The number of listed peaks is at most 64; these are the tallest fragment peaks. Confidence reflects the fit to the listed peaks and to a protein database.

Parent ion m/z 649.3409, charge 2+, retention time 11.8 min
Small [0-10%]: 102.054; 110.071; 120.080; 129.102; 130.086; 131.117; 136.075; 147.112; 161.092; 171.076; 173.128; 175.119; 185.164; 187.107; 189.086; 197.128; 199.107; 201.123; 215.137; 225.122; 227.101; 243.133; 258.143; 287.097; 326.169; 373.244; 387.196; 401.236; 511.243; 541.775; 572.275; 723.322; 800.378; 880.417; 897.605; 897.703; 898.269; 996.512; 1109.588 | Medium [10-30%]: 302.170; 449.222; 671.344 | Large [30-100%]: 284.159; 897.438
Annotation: 102.054 -> immonium E, 161.092 -> a2, 171.076 -> b2-18, 173.128 -> SL-28 internal, 175.119 -> y1, 189.086 -> b2, 197.128 -> VP internal, 199.107 -> PE-28 internal, 201.123 -> SL internal, 227.101 -> PE internal, 284.159 -> b3-18, 302.170 -> b3, 326.169 -> VPE internal, 373.244 -> a4, 387.196 -> y3, 401.236 -> b4, 449.222 -> y8^2, 572.275 -> y5, 671.344 -> y6, 800.378 -> y7, 880.417 -> y8-17, 897.438 -> y8, 996.512 -> y9, 1109.588 -> y10
Candidate: TSLVPEVGQPDR [confident, 99%]
Explained intensity: 83%; Bonds covered: 8 of 11; Source protein: Protein transport protein Sec61 subunit alpha (sec61a, Q54XK2); Residues: 13-24; Observed mass: 1296.667 Da; Peptide ends: one end was not made by the enzyme; Residues the ladder does not order: T1-S2, G8-Q9, P10-D11

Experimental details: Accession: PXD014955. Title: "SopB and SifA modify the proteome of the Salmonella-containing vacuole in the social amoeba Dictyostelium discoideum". Organisms in this study: Dictyostelium discoideum and Salmonella enterica subsp. enterica serovar Typhimurium str. 14028S. Experimental condition: fraction: gel slice 2. Protease for the digest: trypsin. Tandem mass spectra were obtained on Q Exactive by means of HCD fragmentation.